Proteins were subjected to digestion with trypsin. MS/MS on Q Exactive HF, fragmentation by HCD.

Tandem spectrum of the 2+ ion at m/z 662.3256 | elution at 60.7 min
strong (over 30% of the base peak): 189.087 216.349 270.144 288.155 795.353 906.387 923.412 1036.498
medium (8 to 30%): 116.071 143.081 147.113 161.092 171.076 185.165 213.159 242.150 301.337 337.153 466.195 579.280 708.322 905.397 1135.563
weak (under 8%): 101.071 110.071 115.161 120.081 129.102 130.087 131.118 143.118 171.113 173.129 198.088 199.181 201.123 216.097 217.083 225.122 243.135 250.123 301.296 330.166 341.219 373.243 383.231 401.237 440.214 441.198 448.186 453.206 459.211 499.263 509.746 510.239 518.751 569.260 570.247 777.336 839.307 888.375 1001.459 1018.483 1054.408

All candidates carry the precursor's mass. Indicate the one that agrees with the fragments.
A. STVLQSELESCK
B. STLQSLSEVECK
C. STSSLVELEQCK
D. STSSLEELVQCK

Answer: A, STVLQSELESCK. For the b and y ions, the match counts are 14 for A, 4 for B, 4 for C and 4 for D.

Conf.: 99%
Marked peaks: y_1 (147.113), y_2 (250.123), y_3 (337.153), y_4 (466.195), y_5 (579.280), y_6 (708.322), y_7 (795.353), y_8 (923.412), y_9 (1036.498), y_9++ (518.751), y_10 (1135.563), b_2 (189.087), b_3 (288.155), b_4 (401.237), y_1-H2O (129.102), y_1-NH3 (130.087), y_4-H2O (448.186), y_7-H2O (777.336), y_8-H2O (905.397), y_8-NH3 (906.387), y_8-H2O++ (453.206), y_9-H2O (1018.483), y_9-H2O++ (509.746), y_9-NH3++ (510.239), b_2-H2O (171.076), b_3-H2O (270.144), b_4-H2O (383.231), a_2 (161.092), a_4 (373.243), internal TV-CO (173.129), internal VL-CO (185.165), internal QS-H2O (198.088), internal TV (201.123), internal VL (213.159), internal QS (216.097), internal SE (217.083), internal EL-H2O (225.122), internal LQ (242.150), internal EL (243.135), internal SEL (330.166), internal VLQ (341.219), imm(Q) (101.071)